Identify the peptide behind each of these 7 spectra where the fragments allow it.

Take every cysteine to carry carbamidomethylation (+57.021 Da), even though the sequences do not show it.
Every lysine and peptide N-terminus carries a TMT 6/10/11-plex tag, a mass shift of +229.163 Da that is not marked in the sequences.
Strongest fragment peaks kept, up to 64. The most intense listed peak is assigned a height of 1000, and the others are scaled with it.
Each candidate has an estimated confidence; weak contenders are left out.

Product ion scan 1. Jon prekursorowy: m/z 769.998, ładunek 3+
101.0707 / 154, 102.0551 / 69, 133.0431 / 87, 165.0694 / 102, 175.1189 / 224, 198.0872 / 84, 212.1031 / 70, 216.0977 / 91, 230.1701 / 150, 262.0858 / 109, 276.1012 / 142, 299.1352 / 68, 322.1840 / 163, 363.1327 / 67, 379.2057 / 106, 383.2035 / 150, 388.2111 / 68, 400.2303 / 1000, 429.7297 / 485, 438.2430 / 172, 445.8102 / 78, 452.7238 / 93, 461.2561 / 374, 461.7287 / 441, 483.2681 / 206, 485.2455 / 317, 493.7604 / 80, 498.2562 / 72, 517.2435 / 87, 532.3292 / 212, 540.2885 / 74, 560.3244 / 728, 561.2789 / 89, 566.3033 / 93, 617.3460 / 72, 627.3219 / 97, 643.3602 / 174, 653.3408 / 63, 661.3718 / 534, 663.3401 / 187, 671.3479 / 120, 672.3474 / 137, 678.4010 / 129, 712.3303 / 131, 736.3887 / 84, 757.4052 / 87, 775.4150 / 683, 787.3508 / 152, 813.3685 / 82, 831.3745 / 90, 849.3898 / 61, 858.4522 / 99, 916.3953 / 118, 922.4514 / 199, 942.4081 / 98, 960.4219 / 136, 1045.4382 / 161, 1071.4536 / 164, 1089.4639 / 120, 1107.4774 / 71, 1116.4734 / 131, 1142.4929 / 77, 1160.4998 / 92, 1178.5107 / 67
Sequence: SGSVTNM[+15.9949]QAEECSTT[+79.9663]PQR, probability 95%
What each peak is:
101.0707 / 154 <Q immonium>, 102.0551 / 69 <E immonium>, 133.0431 / 87 <C(cam) immonium>, 165.0694 / 102 <?>, 175.1189 / 224 <y1+>, 198.0872 / 84 <internal-TN-H2O>, 212.1031 / 70 <?>, 216.0977 / 91 <internal-TN>, 230.1701 / 150 <cleaved tag>, 262.0858 / 109 <internal-NM[+15.9949]>, 276.1012 / 142 <internal-M[+15.9949]Q>, 299.1352 / 68 <?>, 322.1840 / 163 <?>, 363.1327 / 67 <internal-TNM[+15.9949]>, 379.2057 / 106 <?>, 383.2035 / 150 <y3-NH3+>, 388.2111 / 68 <?>, 400.2303 / 1000 <y3+>, 429.7297 / 485 <?>, 438.2430 / 172 <?>, 445.8102 / 78 <?>, 452.7238 / 93 <?>, 461.2561 / 374 <b3+>, 461.7287 / 441 <?>, 483.2681 / 206 <y4-H3PO4+>, 485.2455 / 317 <?>, 493.7604 / 80 <?>, 498.2562 / 72 <?>, 517.2435 / 87 <?>, 532.3292 / 212 <a4+>, 540.2885 / 74 <?>, 560.3244 / 728 <b4+>, 561.2789 / 89 <?>, 566.3033 / 93 <?>, 617.3460 / 72 <?>, 627.3219 / 97 <?>, 643.3602 / 174 <b5-H2O+>, 653.3408 / 63 <?>, 661.3718 / 534 <b5+>, 663.3401 / 187 <?>, 671.3479 / 120 <y6-H3PO4+>, 672.3474 / 137 <?>, 678.4010 / 129 <?>, 712.3303 / 131 <?>, 736.3887 / 84 <?>, 757.4052 / 87 <b6-H2O+>, 775.4150 / 683 <b6+>, 787.3508 / 152 <?>, 813.3685 / 82 <?>, 831.3745 / 90 <y7-H3PO4+>, 849.3898 / 61 <?>, 858.4522 / 99 <b7-CH4SO+>, 916.3953 / 118 <?>, 922.4514 / 199 <b7+>, 942.4081 / 98 <?>, 960.4219 / 136 <y8-H3PO4+>, 1045.4382 / 161 <?>, 1071.4536 / 164 <?>, 1089.4639 / 120 <y9-H3PO4+>, 1107.4774 / 71 <?>, 1116.4734 / 131 <?>, 1142.4929 / 77 <?>, 1160.4998 / 92 <y10-H3PO4+>, 1178.5107 / 67 <?>

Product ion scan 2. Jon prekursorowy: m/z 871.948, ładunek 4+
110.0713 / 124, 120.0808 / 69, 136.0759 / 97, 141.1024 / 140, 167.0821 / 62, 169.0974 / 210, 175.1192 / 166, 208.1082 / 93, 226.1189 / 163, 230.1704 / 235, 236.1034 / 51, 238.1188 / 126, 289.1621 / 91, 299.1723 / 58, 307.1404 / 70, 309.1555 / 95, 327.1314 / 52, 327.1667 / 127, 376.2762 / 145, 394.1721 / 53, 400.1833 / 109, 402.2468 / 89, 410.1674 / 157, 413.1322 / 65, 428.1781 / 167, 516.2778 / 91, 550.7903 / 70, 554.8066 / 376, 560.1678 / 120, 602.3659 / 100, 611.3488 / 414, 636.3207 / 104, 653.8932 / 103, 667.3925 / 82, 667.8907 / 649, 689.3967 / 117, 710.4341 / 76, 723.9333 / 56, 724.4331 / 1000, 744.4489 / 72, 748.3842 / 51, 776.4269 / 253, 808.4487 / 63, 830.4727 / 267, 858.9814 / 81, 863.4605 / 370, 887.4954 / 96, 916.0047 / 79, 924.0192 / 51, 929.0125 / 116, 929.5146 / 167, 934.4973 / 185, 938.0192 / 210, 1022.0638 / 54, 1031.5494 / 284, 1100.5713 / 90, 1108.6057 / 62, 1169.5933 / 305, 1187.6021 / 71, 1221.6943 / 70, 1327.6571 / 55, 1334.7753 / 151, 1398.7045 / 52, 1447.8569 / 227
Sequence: SFGDKDLILPNGGTPAGTSS[+79.9663]PASSSSLLNR, probability 98%
What each peak is:
110.0713 / 124 <?>, 120.0808 / 69 <F immonium>, 136.0759 / 97 <?>, 141.1024 / 140 <internal-PA-CO>, 167.0821 / 62 <?>, 169.0974 / 210 <internal-PA>, 175.1192 / 166 <y1+>, 208.1082 / 93 <?>, 226.1189 / 163 <internal-PAG>, 230.1704 / 235 <cleaved tag>, 236.1034 / 51 <?>, 238.1188 / 126 <?>, 289.1621 / 91 <y2+>, 299.1723 / 58 <?>, 307.1404 / 70 <?>, 309.1555 / 95 <?>, 327.1314 / 52 <?>, 327.1667 / 127 <internal-GTPA>, 376.2762 / 145 <?>, 394.1721 / 53 <?>, 400.1833 / 109 <?>, 402.2468 / 89 <y3+>, 410.1674 / 157 <?>, 413.1322 / 65 <?>, 428.1781 / 167 <?>, 516.2778 / 91 <y10++>, 550.7903 / 70 <y11-H3PO4++>, 554.8066 / 376 <b6++>, 560.1678 / 120 <?>, 602.3659 / 100 <y5+>, 611.3488 / 414 <b7++>, 636.3207 / 104 <b4+>, 653.8932 / 103 <?>, 667.3925 / 82 <?>, 667.8907 / 649 <b8++>, 689.3967 / 117 <y6+>, 710.4341 / 76 <?>, 723.9333 / 56 <?>, 724.4331 / 1000 <b9++>, 744.4489 / 72 <?>, 748.3842 / 51 <?>, 776.4269 / 253 <y7+>, 808.4487 / 63 <?>, 830.4727 / 267 <?>, 858.9814 / 81 <?>, 863.4605 / 370 <y8+>, 887.4954 / 96 <?>, 916.0047 / 79 <?>, 924.0192 / 51 <?>, 929.0125 / 116 <b14-NH3++>, 929.5146 / 167 <b14-NH3++ 13C>, 934.4973 / 185 <y9+>, 938.0192 / 210 <?>, 1022.0638 / 54 <?>, 1031.5494 / 284 <y10+>, 1100.5713 / 90 <y11-H3PO4+>, 1108.6057 / 62 <b6+>, 1169.5933 / 305 <?>, 1187.6021 / 71 <y12-H3PO4+>, 1221.6943 / 70 <b7+>, 1327.6571 / 55 <?>, 1334.7753 / 151 <b8+>, 1398.7045 / 52 <b24++>, 1447.8569 / 227 <b9+>

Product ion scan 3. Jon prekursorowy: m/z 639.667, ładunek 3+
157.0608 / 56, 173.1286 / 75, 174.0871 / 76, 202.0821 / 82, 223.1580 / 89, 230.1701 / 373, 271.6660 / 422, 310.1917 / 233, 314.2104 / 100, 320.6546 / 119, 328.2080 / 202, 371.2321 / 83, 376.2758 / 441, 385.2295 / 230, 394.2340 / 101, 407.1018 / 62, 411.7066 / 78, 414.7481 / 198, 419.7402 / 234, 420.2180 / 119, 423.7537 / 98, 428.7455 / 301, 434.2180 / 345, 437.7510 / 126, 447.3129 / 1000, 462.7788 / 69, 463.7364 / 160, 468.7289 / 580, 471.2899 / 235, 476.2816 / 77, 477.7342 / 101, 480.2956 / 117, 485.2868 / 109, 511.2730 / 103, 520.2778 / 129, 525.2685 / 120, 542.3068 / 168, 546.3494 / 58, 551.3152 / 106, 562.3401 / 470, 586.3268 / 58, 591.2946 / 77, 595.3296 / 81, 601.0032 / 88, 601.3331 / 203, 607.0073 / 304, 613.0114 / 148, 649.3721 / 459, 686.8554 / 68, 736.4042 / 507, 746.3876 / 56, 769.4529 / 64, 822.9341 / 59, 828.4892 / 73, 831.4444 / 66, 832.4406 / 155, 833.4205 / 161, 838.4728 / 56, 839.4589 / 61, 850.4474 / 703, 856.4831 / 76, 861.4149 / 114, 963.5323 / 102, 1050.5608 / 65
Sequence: RSS[+79.9663]LNSINSSDAK, probability 75%; else RS[+79.9663]SLNSINSSDAK, probability 20%
The doubt is over which residue is modified.
What each peak is for the leading candidate:
157.0608 / 56 <?>, 173.1286 / 75 <?>, 174.0871 / 76 <internal-NS-CO>, 202.0821 / 82 <internal-NS>, 223.1580 / 89 <?>, 230.1701 / 373 <cleaved tag>, 271.6660 / 422 <b3-H3PO4++>, 310.1917 / 233 <?>, 314.2104 / 100 <?>, 320.6546 / 119 <b3++>, 328.2080 / 202 <b4-H3PO4++>, 371.2321 / 83 <?>, 376.2758 / 441 <y1+>, 385.2295 / 230 <b5-H3PO4++>, 394.2340 / 101 <?>, 407.1018 / 62 <?>, 411.7066 / 78 <?>, 414.7481 / 198 <?>, 419.7402 / 234 <?>, 420.2180 / 119 <?>, 423.7537 / 98 <?>, 428.7455 / 301 <b6-H3PO4++>, 434.2180 / 345 <b5++>, 437.7510 / 126 <?>, 447.3129 / 1000 <y2+>, 462.7788 / 69 <?>, 463.7364 / 160 <?>, 468.7289 / 580 <b6-H2O++>, 471.2899 / 235 <?>, 476.2816 / 77 <?>, 477.7342 / 101 <b6++>, 480.2956 / 117 <?>, 485.2868 / 109 <b7-H3PO4++>, 511.2730 / 103 <?>, 520.2778 / 129 <?>, 525.2685 / 120 <b7-H2O++>, 542.3068 / 168 <b8-H3PO4++>, 546.3494 / 58 <?>, 551.3152 / 106 <?>, 562.3401 / 470 <y3+>, 586.3268 / 58 <?>, 591.2946 / 77 <b8++>, 595.3296 / 81 <?>, 601.0032 / 88 <?>, 601.3331 / 203 <?>, 607.0073 / 304 <precursor-H3PO4+++>, 613.0114 / 148 <?>, 649.3721 / 459 <y4+>, 686.8554 / 68 <b11-H3PO4++>, 736.4042 / 507 <y5+>, 746.3876 / 56 <?>, 769.4529 / 64 <b5-H3PO4+>, 822.9341 / 59 <?>, 828.4892 / 73 <?>, 831.4444 / 66 <?>, 832.4406 / 155 <y6-H2O+>, 833.4205 / 161 <y6-NH3+>, 838.4728 / 56 <?>, 839.4589 / 61 <?>, 850.4474 / 703 <y6+>, 856.4831 / 76 <b6-H3PO4+>, 861.4149 / 114 <?>, 963.5323 / 102 <y7+>, 1050.5608 / 65 <y8+>

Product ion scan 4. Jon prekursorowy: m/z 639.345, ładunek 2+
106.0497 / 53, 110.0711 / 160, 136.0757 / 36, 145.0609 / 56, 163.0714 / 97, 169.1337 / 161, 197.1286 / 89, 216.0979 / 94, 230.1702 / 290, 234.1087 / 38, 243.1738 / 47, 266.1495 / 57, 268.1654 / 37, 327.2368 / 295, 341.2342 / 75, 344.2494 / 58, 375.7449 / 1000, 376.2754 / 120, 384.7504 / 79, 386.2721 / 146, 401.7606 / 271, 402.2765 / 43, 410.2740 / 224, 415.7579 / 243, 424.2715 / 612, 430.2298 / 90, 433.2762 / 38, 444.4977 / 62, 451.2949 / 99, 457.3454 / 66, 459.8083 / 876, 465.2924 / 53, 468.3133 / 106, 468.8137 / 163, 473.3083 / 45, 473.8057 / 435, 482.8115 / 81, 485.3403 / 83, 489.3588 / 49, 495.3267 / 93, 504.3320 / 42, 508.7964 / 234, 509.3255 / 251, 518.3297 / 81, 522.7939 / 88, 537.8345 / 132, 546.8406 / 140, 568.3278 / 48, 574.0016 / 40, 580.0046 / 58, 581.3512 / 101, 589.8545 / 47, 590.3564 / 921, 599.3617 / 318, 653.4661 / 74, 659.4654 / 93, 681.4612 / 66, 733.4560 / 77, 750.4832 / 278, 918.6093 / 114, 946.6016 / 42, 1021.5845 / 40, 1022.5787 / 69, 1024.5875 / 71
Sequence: RVPVS[+79.9663]PVAGS, probability 99%
What each peak is:
106.0497 / 53 <y1+>, 110.0711 / 160 <?>, 136.0757 / 36 <?>, 145.0609 / 56 <y2-H2O+>, 163.0714 / 97 <y2+>, 169.1337 / 161 <internal-VP-CO>, 197.1286 / 89 <internal-VP>, 216.0979 / 94 <y3-H2O+>, 230.1702 / 290 <cleaved tag>, 234.1087 / 38 <y3+>, 243.1738 / 47 <?>, 266.1495 / 57 <?>, 268.1654 / 37 <internal-PVA>, 327.2368 / 295 <?>, 341.2342 / 75 <?>, 344.2494 / 58 <?>, 375.7449 / 1000 <b5-H3PO4++>, 376.2754 / 120 <?>, 384.7504 / 79 <?>, 386.2721 / 146 <b1+>, 401.7606 / 271 <?>, 402.2765 / 43 <?>, 410.2740 / 224 <?>, 415.7579 / 243 <?>, 424.2715 / 612 <b6-H3PO4++>, 430.2298 / 90 <y5+>, 433.2762 / 38 <?>, 444.4977 / 62 <?>, 451.2949 / 99 <?>, 457.3454 / 66 <a2+>, 459.8083 / 876 <?>, 465.2924 / 53 <?>, 468.3133 / 106 <b2-NH3+>, 468.8137 / 163 <?>, 473.3083 / 45 <?>, 473.8057 / 435 <b7-H3PO4++>, 482.8115 / 81 <?>, 485.3403 / 83 <b2+>, 489.3588 / 49 <?>, 495.3267 / 93 <?>, 504.3320 / 42 <?>, 508.7964 / 234 <?>, 509.3255 / 251 <b8-H3PO4++>, 518.3297 / 81 <?>, 522.7939 / 88 <b7++>, 537.8345 / 132 <b9-H3PO4++>, 546.8406 / 140 <?>, 568.3278 / 48 <?>, 574.0016 / 40 <?>, 580.0046 / 58 <?>, 581.3512 / 101 <?>, 589.8545 / 47 <?>, 590.3564 / 921 <precursor-H3PO4++>, 599.3617 / 318 <?>, 653.4661 / 74 <a4+>, 659.4654 / 93 <?>, 681.4612 / 66 <b4+>, 733.4560 / 77 <?>, 750.4832 / 278 <b5-H3PO4+>, 918.6093 / 114 <?>, 946.6016 / 42 <b7-H3PO4+>, 1021.5845 / 40 <?>, 1022.5787 / 69 <?>, 1024.5875 / 71 <?>

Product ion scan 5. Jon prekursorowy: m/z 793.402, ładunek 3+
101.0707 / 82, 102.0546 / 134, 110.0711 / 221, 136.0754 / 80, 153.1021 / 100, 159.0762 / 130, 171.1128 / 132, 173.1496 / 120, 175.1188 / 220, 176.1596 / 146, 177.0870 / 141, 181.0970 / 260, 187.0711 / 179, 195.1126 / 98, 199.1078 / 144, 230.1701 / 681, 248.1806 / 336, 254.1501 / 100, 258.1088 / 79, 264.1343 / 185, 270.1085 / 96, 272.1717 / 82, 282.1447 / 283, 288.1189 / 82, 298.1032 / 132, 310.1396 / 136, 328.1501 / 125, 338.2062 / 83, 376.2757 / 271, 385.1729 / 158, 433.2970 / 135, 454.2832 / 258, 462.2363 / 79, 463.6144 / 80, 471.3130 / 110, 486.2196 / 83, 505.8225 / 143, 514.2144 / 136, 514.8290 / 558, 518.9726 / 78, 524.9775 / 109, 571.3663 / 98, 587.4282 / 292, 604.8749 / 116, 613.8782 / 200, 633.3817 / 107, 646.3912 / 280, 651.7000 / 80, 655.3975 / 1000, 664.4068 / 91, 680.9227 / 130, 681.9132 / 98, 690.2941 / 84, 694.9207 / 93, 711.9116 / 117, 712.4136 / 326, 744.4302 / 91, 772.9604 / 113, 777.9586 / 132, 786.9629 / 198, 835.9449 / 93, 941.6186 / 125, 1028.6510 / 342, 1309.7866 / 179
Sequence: KPASVSPTT[+79.9663]PPSPTEGEAS, probability 55%; else KPASVSPT[+79.9663]TPPSPTEGEAS, probability 20%; else KPASVSPTTPPS[+79.9663]PTEGEAS, probability 15%
The doubt is over which residue is modified.
What each peak is for the leading candidate:
101.0707 / 82 <?>, 102.0546 / 134 <E immonium>, 110.0711 / 221 <?>, 136.0754 / 80 <?>, 153.1021 / 100 <?>, 159.0762 / 130 <y2-H2O+>, 171.1128 / 132 <?>, 173.1496 / 120 <?>, 175.1188 / 220 <?>, 176.1596 / 146 <?>, 177.0870 / 141 <y2+>, 181.0970 / 260 <?>, 187.0711 / 179 <?>, 195.1126 / 98 <?>, 199.1078 / 144 <?>, 230.1701 / 681 <cleaved tag>, 248.1806 / 336 <?>, 254.1501 / 100 <?>, 258.1088 / 79 <internal-GEA>, 264.1343 / 185 <internal-PPS-H2O>, 270.1085 / 96 <?>, 272.1717 / 82 <?>, 282.1447 / 283 <internal-PPS>, 288.1189 / 82 <y3-H2O+>, 298.1032 / 132 <?>, 310.1396 / 136 <internal-PTE-H2O>, 328.1501 / 125 <internal-PTE>, 338.2062 / 83 <?>, 376.2757 / 271 <?>, 385.1729 / 158 <internal-PTEG>, 433.2970 / 135 <?>, 454.2832 / 258 <?>, 462.2363 / 79 <?>, 463.6144 / 80 <?>, 471.3130 / 110 <b5++>, 486.2196 / 83 <?>, 505.8225 / 143 <b6-H2O++>, 514.2144 / 136 <internal-PTEGE>, 514.8290 / 558 <b6++>, 518.9726 / 78 <?>, 524.9775 / 109 <?>, 571.3663 / 98 <?>, 587.4282 / 292 <b1+>, 604.8749 / 116 <b8-H2O++>, 613.8782 / 200 <b8++>, 633.3817 / 107 <?>, 646.3912 / 280 <?>, 651.7000 / 80 <?>, 655.3975 / 1000 <b9-H3PO4++>, 664.4068 / 91 <?>, 680.9227 / 130 <?>, 681.9132 / 98 <?>, 690.2941 / 84 <y7+>, 694.9207 / 93 <?>, 711.9116 / 117 <?>, 712.4136 / 326 <?>, 744.4302 / 91 <?>, 772.9604 / 113 <?>, 777.9586 / 132 <?>, 786.9629 / 198 <?>, 835.9449 / 93 <b12-H2O++>, 941.6186 / 125 <b5+>, 1028.6510 / 342 <b6+>, 1309.7866 / 179 <b9-H3PO4+>

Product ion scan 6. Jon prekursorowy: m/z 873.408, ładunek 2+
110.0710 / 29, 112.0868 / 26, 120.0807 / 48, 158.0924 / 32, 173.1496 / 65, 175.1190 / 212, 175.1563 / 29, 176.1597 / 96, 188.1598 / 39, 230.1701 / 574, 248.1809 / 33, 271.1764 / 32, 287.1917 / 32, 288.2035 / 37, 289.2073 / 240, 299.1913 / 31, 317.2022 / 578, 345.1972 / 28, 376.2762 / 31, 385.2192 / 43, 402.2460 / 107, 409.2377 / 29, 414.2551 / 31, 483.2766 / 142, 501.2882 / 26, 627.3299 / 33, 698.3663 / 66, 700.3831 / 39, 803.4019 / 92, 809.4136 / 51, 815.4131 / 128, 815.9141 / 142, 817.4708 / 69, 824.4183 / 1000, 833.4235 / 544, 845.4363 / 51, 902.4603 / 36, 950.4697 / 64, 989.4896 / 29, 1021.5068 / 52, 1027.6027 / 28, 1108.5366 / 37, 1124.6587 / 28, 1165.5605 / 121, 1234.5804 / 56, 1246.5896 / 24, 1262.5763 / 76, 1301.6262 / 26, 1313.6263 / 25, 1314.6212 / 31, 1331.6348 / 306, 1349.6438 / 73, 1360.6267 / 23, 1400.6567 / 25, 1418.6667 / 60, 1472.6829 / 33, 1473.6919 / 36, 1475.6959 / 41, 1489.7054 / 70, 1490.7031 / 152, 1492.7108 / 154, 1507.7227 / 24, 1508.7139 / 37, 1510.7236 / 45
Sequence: SPS[+79.9663]GSAFGSQENLR, probability 98%
What each peak is:
110.0710 / 29 <?>, 112.0868 / 26 <R-NH3 immonium>, 120.0807 / 48 <F immonium>, 158.0924 / 32 <y1-NH3+>, 173.1496 / 65 <?>, 175.1190 / 212 <y1+>, 175.1563 / 29 <?>, 176.1597 / 96 <?>, 188.1598 / 39 <?>, 230.1701 / 574 <cleaved tag>, 248.1809 / 33 <?>, 271.1764 / 32 <y2-NH3+>, 287.1917 / 32 <?>, 288.2035 / 37 <y2+>, 289.2073 / 240 <a1+>, 299.1913 / 31 <?>, 317.2022 / 578 <b1+>, 345.1972 / 28 <?>, 376.2762 / 31 <?>, 385.2192 / 43 <y3-NH3+>, 402.2460 / 107 <y3+>, 409.2377 / 29 <?>, 414.2551 / 31 <b2+>, 483.2766 / 142 <b3-H3PO4+>, 501.2882 / 26 <?>, 627.3299 / 33 <b5-H3PO4+>, 698.3663 / 66 <b6-H3PO4+>, 700.3831 / 39 <?>, 803.4019 / 92 <y7+>, 809.4136 / 51 <?>, 815.4131 / 128 <?>, 815.9141 / 142 <?>, 817.4708 / 69 <?>, 824.4183 / 1000 <precursor-H3PO4++>, 833.4235 / 544 <?>, 845.4363 / 51 <b7-H3PO4+>, 902.4603 / 36 <b8-H3PO4+>, 950.4697 / 64 <y8+>, 989.4896 / 29 <b9-H3PO4+>, 1021.5068 / 52 <y9+>, 1027.6027 / 28 <?>, 1108.5366 / 37 <y10+>, 1124.6587 / 28 <?>, 1165.5605 / 121 <y11+>, 1234.5804 / 56 <y12-H3PO4+>, 1246.5896 / 24 <b11-H3PO4+>, 1262.5763 / 76 <?>, 1301.6262 / 26 <?>, 1313.6263 / 25 <?>, 1314.6212 / 31 <?>, 1331.6348 / 306 <y13-H3PO4+>, 1349.6438 / 73 <?>, 1360.6267 / 23 <b12-H3PO4+>, 1400.6567 / 25 <?>, 1418.6667 / 60 <?>, 1472.6829 / 33 <?>, 1473.6919 / 36 <?>, 1475.6959 / 41 <?>, 1489.7054 / 70 <?>, 1490.7031 / 152 <?>, 1492.7108 / 154 <?>, 1507.7227 / 24 <?>, 1508.7139 / 37 <?>, 1510.7236 / 45 <?>

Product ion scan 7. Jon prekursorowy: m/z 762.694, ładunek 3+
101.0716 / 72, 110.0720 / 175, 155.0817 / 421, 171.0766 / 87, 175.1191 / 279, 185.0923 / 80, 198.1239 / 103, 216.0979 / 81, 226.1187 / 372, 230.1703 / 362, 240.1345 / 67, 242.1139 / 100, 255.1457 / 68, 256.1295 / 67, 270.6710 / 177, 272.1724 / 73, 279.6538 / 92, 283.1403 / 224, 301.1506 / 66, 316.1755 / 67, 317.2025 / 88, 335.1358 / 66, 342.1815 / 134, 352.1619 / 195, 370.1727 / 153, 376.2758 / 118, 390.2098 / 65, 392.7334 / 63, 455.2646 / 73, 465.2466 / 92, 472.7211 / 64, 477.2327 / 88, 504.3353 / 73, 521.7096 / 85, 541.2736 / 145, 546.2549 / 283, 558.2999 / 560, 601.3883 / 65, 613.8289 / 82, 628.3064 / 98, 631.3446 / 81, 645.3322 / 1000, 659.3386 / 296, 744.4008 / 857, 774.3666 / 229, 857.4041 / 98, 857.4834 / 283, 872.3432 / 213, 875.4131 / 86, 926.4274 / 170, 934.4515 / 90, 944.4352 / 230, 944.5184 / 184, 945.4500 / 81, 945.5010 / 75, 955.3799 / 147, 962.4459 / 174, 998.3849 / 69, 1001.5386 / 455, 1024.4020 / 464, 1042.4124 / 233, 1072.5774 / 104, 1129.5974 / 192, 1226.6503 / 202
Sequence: SCS[+79.9663]IDTSPGAGSLVSPASQR, probability 99%
What each peak is:
101.0716 / 72 <Q immonium>, 110.0720 / 175 <?>, 155.0817 / 421 <internal-PG>, 171.0766 / 87 <?>, 175.1191 / 279 <y1+>, 185.0923 / 80 <internal-SP>, 198.1239 / 103 <?>, 216.0979 / 81 <internal-SQ>, 226.1187 / 372 <internal-PGA>, 230.1703 / 362 <cleaved tag>, 240.1345 / 67 <?>, 242.1139 / 100 <internal-SPG>, 255.1457 / 68 <?>, 256.1295 / 67 <internal-SPA>, 270.6710 / 177 <?>, 272.1724 / 73 <?>, 279.6538 / 92 <y5++>, 283.1403 / 224 <internal-PGAG>, 301.1506 / 66 <?>, 316.1755 / 67 <?>, 317.2025 / 88 <b1+>, 335.1358 / 66 <?>, 342.1815 / 134 <?>, 352.1619 / 195 <?>, 370.1727 / 153 <internal-PGAGS>, 376.2758 / 118 <?>, 390.2098 / 65 <y3+>, 392.7334 / 63 <?>, 455.2646 / 73 <?>, 465.2466 / 92 <?>, 472.7211 / 64 <?>, 477.2327 / 88 <b2+>, 504.3353 / 73 <?>, 521.7096 / 85 <?>, 541.2736 / 145 <y5-NH3+>, 546.2549 / 283 <b3-H3PO4+>, 558.2999 / 560 <y5+>, 601.3883 / 65 <?>, 613.8289 / 82 <y13++>, 628.3064 / 98 <y6-NH3+>, 631.3446 / 81 <?>, 645.3322 / 1000 <y6+>, 659.3386 / 296 <b4-H3PO4+>, 744.4008 / 857 <y7+>, 774.3666 / 229 <b5-H3PO4+>, 857.4041 / 98 <?>, 857.4834 / 283 <y8+>, 872.3432 / 213 <b5+>, 875.4131 / 86 <b6-H3PO4+>, 926.4274 / 170 <?>, 934.4515 / 90 <?>, 944.4352 / 230 <?>, 944.5184 / 184 <y9+>, 945.4500 / 81 <?>, 945.5010 / 75 <?>, 955.3799 / 147 <b6-H2O+>, 962.4459 / 174 <b7-H3PO4+>, 998.3849 / 69 <?>, 1001.5386 / 455 <y10+>, 1024.4020 / 464 <?>, 1042.4124 / 233 <b7-H2O+>, 1072.5774 / 104 <y11+>, 1129.5974 / 192 <y12+>, 1226.6503 / 202 <y13+>

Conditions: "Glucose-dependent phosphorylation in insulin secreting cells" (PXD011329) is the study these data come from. Source species: Rattus norvegicus. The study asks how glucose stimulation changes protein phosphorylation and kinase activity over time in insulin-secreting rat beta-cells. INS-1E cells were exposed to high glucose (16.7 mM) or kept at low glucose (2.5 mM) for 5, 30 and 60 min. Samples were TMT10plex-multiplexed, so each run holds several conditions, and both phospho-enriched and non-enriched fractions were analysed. The peptides come from proteins digested with trypsin. Instrument = LTQ Orbitrap Elite.